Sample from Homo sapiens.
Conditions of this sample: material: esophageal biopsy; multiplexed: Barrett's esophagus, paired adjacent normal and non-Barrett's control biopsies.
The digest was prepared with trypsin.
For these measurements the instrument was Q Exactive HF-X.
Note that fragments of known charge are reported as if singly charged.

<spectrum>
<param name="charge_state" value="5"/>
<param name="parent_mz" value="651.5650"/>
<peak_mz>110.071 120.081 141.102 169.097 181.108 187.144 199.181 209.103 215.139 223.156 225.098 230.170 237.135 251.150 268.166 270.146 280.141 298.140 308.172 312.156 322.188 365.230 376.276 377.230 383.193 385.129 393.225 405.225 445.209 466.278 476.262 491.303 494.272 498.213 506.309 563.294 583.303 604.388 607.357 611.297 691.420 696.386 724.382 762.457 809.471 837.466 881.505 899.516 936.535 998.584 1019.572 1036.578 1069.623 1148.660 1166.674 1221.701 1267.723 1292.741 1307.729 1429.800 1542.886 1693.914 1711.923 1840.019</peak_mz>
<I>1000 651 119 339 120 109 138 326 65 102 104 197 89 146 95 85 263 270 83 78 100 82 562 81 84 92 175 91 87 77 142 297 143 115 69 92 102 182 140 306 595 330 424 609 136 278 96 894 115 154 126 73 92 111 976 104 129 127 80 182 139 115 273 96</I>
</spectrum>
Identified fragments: 376.276 = y1+ +K(tmt) | 491.303 = y2+ +D | 604.388 = y3+ +L | 691.420 = y4+ +S | 762.457 = y5+ +A | 899.516 = y6+ +H | 998.584 = y7+ +V | 1069.623 = y8+ +A | 1166.674 = y9+ +P | 1267.723 = y10+ +T | 1711.923 = y14+ | 611.297 = b5+ | 724.382 = b6+ +L | 837.466 = b7+ +L | 936.535 = b8+ +V | 1221.701 = b11+ +TLA | 1292.741 = b12+ +A | 1429.800 = b13+ +H | 1542.886 = b14+ +L | 1840.019 = b17+ +PAE | 881.505 = y6-H2O+ | 1148.660 = y9-H2O+ | 1693.914 = y14-H2O+ | 1019.572 = b9-H2O+ | 199.181 = a2+ | 583.303 = a5+ | 696.386 = a6+ | 809.471 = a7+ | 141.102 = int(PA-CO) | 169.097 = int(PA) | 181.108 = int(AH-CO) | 187.144 = int(TL-CO) | 209.103 = int(AH) | 215.139 = int(TL) | 223.156 = int(HL-CO) | 225.098 = int(SH) | 237.135 = int(VH) | 251.150 = int(HL) | 268.166 = int(PAV) | 270.146 = int(TPA) | 280.141 = int(AAH) | 298.140 = int(PAE) | 308.172 = int(AVH) | 322.188 = int(AHL) | 385.129 = int(SHC(cam)) | 393.225 = int(LAAH) | 405.225 = int(PAVH) | 445.209 = int(PAEF) | 476.262 = int(PAVHA) | 498.213 = int(LSHC(cam)) | 563.294 = int(PAVHAS) | 110.071 = imm. H | 120.081 = imm. F | 230.170 = intact tag
Candidates: {"LLSHC(cam)LLVTLAAHLPAEFTPAVHASLDK(tmt)": "99%"}
Modified residues: carbamidomethylation on C5 and a TMT 6/10/11-plex tag on K28
Calculated mass: 3252.7896 Da
Precursor error: -0.3 ppm
Bonds covered: 19 of 27
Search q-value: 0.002
Taxon: Homo sapiens